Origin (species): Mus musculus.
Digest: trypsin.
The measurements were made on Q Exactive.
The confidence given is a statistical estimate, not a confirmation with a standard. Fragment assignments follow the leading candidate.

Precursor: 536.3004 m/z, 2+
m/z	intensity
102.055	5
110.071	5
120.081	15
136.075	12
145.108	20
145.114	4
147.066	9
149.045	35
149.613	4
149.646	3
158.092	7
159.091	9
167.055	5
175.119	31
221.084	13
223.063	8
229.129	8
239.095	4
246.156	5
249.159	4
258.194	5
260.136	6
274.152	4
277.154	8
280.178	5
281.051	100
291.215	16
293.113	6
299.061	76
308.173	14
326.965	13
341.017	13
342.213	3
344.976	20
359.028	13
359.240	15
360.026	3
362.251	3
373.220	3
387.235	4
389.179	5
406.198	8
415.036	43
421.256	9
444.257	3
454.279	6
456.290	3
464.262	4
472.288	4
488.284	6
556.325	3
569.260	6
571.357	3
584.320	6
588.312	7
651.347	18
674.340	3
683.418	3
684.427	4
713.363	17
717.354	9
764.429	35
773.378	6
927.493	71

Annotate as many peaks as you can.
y1 (175.119); y2 (246.156); y3 (359.240); y4 (488.284); y5 (651.347); y6 (764.429); b1 (308.173); b2 (421.256); b3 (584.320); b4 (713.363); y1-NH3 (158.092); y2-NH3 (229.129); y3-NH3 (342.213); a1 (280.178); a3 (556.325); int LYE (406.198); imm. E (102.055); imm. Y (136.075); tag ion (145.108)

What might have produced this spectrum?
(itraq4)-YLYEIAR (very strong, 99%)